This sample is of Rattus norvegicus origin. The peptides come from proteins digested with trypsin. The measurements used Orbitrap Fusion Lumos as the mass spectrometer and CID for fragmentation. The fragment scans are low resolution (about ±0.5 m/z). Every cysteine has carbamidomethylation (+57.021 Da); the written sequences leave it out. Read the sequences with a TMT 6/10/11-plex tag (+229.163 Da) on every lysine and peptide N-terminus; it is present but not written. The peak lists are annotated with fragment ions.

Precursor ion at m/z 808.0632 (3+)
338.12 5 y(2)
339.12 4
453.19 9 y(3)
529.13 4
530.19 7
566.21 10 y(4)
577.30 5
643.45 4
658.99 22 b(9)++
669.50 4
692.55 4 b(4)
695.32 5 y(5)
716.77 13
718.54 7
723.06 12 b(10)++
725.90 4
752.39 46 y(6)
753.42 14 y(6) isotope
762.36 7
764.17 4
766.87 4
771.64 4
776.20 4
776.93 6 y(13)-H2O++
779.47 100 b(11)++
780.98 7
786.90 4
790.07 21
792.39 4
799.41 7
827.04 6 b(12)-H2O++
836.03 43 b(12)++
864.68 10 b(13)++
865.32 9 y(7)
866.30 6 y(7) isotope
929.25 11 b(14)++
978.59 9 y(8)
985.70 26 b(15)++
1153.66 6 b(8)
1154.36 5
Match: VVYTCDEGYQLLGEIDYR - 99%
Molecular formula: C105[13C]4H165N24[15N]O35S | Monoisotopic mass: 2421.1725 Da | Precursor error: -2.0 ppm | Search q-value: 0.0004